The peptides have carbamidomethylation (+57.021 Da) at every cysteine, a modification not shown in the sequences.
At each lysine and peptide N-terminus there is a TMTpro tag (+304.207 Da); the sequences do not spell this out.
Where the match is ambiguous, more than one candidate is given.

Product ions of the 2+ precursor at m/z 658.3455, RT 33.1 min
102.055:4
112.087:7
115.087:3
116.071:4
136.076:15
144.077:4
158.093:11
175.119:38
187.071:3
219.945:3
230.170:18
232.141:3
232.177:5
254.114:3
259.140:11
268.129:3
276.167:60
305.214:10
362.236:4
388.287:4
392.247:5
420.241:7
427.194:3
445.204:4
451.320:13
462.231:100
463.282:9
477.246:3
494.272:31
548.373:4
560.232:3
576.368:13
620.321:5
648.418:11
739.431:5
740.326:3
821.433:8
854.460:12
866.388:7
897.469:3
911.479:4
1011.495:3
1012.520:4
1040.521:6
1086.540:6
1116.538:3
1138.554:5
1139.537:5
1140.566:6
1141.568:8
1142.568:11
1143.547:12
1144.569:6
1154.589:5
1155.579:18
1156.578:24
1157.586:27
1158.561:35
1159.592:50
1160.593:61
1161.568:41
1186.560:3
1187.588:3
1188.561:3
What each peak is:
m/z 175.119: y1 +R
m/z 276.167: y2 +T
m/z 462.231: y4 +GE
m/z 740.326: y6 +YD
m/z 362.236: b1 +G
m/z 463.282: b2 +T
m/z 576.368: b3 +L
m/z 739.431: b4 +Y
m/z 854.460: b5 +D
m/z 911.479: b6 +G
m/z 1040.521: b7 +E
m/z 1141.568: b8 +T
m/z 158.093: y1-NH3
m/z 259.140: y2-NH3
m/z 445.204: y4-NH3
m/z 560.232: y5-NH3
m/z 548.373: a3
m/z 102.055: imm. E
m/z 112.087: imm. R-NH3
m/z 136.076: imm. Y
m/z 305.214: intact tag
m/z 1142.568: b8 13C
Hits:
1. GTLYDGETR	0.99
PTMs: only the fixed ones
Calculated monoisotopic mass: 1314.6740 Da
Precursor mass error: +1.8 ppm
Share of listed intensity explained: 42%
Backbone bonds with an ion: 8 of 8
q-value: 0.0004
Observed mass: 1314.676 Da

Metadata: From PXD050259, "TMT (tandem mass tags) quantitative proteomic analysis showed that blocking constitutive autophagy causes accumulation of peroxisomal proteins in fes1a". Sampled organism(s): Arabidopsis thaliana. Sample details: material: seedlings; medium: MS solid medium. Enzyme used for proteolysis: trypsin. For these measurements the instrument was Q Exactive HF and fragmentation was done by HCD.